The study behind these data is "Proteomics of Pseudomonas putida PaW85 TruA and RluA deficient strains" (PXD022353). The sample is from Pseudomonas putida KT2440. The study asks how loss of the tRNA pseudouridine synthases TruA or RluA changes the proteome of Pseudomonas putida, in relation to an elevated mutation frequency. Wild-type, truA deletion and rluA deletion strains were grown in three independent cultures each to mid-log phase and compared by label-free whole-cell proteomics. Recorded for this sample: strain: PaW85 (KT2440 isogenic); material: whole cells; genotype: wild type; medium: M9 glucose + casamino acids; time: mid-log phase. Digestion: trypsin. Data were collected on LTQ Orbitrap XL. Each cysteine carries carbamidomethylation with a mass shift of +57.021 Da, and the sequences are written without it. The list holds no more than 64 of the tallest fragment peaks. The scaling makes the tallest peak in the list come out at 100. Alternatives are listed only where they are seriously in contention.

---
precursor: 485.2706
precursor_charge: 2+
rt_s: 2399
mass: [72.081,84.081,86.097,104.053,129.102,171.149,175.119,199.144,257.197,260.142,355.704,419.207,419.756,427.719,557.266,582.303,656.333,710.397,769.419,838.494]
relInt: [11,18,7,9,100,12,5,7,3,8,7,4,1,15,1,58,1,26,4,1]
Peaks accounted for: y4 at 582.303 | y5 at 710.397 | K-NH3 immonium at 84.081 | M immonium at 104.053 | b2 at 260.142 | y5^2 at 355.704 | y1 at 175.119 | y6 at 838.494 | y6^2 at 419.756
Likeliest peptide: MKKPFYR
P(correct): 0.99
Alternative assignments: -
Mods: none
Chemical formula: C46H72N12O9S
Precursor error: +0.1 ppm
Intensity explained: 45%
Backbone bonds with an ion: 4 of 6
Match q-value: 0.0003
Source protein: Mannosyltransferase (PP_1780, Q88LZ6)
Protein's organism: Pseudomonas putida
Neutral mass: 968.527 Da